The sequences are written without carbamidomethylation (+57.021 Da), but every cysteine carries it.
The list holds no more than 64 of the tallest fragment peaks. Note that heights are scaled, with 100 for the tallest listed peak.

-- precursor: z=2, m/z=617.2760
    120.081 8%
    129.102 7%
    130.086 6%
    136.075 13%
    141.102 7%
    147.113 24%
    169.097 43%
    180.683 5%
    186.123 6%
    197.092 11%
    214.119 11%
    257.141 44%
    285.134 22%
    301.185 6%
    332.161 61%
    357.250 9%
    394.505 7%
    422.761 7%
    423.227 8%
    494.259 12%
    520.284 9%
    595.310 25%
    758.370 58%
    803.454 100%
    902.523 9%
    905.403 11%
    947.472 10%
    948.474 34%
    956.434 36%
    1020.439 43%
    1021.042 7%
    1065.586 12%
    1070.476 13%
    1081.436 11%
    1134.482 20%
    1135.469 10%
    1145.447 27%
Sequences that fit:
  VNDM[Oxidation]YTAFEK | confident, 99%
Mods: oxidation on M4
Elemental formula: C54H80N12O19S
Share of listed intensity explained: 42%
Cleavages seen: 8 of 9
Taxon: Trichoplusia ni
Precursor neutral mass: 1232.537 Da
Marked peaks:
    120.081 8% [immonium F]
    129.102 7% [y1-H2O]
    130.086 6% [y1-NH3]
    136.075 13% [immonium Y]
    141.102 7% [?]
    147.113 24% [y1]
    169.097 43% [?]
    180.683 5% [?]
    186.123 6% [a2]
    197.092 11% [b2-NH3]
    214.119 11% [b2]
    257.141 44% [?]
    285.134 22% [?]
    301.185 6% [?]
    332.161 61% [?]
    357.250 9% [?]
    394.505 7% [?]
    422.761 7% [?]
    423.227 8% [y3]
    494.259 12% [y4]
    520.284 9% [?]
    595.310 25% [y5]
    758.370 58% [y6]
    803.454 100% [?]
    902.523 9% [?]
    905.403 11% [y7]
    947.472 10% [?]
    948.474 34% [?]
    956.434 36% [y8-CH4SO]
    1020.439 43% [y8]
    1021.042 7% [?]
    1065.586 12% [?]
    1070.476 13% [y9-CH4SO]
    1081.436 11% [?]
    1134.482 20% [y9]
    1135.469 10% [?]
    1145.447 27% [?]

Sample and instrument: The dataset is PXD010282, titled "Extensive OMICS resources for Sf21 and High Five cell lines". The study's record names Spodoptera frugiperda and Trichoplusia ni. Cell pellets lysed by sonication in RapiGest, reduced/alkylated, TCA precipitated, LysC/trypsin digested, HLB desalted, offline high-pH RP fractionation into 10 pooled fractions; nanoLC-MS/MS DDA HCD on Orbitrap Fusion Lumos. Conditions of this sample: strain: High Five; material: cells; extract: tryptic peptides, high pH reversed-phase prefractionated; method: MaxQuant Andromeda peak list, HCD FTMS. Protein cleavage by trypsin. These are deconvoluted peaks, so an ion of higher charge, the precursor included, can appear at its 1+ m/z.